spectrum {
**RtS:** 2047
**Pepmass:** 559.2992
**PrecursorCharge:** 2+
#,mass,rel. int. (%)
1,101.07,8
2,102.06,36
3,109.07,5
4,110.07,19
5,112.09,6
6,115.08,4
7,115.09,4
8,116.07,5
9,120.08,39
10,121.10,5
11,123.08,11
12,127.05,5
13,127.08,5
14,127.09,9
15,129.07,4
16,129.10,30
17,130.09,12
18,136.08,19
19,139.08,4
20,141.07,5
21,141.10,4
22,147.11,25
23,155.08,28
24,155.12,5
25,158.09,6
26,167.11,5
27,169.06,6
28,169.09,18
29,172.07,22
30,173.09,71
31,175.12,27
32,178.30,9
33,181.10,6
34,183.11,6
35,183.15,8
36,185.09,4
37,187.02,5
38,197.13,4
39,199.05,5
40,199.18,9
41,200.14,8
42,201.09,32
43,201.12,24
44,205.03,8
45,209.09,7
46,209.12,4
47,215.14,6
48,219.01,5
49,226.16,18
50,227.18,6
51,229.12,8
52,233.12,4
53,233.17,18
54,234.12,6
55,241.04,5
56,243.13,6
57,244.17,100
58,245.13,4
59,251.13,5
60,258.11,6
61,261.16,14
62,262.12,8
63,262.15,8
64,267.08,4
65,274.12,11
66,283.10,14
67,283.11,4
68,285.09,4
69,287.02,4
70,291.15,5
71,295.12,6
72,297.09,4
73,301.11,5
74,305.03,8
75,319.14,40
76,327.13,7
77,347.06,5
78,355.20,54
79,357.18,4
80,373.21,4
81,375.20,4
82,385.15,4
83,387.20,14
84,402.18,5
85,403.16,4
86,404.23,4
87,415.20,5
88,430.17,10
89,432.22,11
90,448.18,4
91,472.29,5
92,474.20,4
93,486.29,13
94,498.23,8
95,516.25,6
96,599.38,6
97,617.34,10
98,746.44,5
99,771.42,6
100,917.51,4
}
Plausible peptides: {"AEGNFIIEPK": "secure"}
Modified residues: none
Formula: C51H80N12O16
Theoretical neutral mass: 1116.5815 Da
Precursor mass error: +2.1 ppm
Matched intensity: 47%
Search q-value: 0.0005
From protein: protein-glutamine gamma-glutamyltransferase (O3P69_015979, A0AAW0T978)
Protein positions: 592-601
Organism: Scylla paramamosain
Measured neutral mass: 1116.584 Da
Order taken from the database: A1-E2
Fragment matches: 102.06: imm. E, 120.08: imm. F, 129.10: y1-H2O, 130.09: y1-NH3, 147.11: y1, 173.09: a2, 201.09: b2, 226.16: y2-H2O, 244.17: y2, 258.11: b3, 283.10: int. EGN-H2O, 301.11: int. EGN, 319.14: int. GNF, 355.20: y3-H2O, 373.21: y3, 375.20: int. NFI, 432.22: int. GNFI, 448.18: int. EGNF, 486.29: y4, 599.38: y5, 746.44: y6, 917.51: y8

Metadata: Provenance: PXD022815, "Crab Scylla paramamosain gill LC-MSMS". Sample from Scylla paramamosain. Label-free proteomics of mud crab gills to study responses to low (5 ppt) and high (33 ppt) salinity compared with 25 ppt control, after 6 hours and 10 days of exposure. Three individuals per group were sampled. Proteins were cut into peptides with trypsin. The instrument was Orbitrap Fusion Lumos, and the fragmentation method was HCD.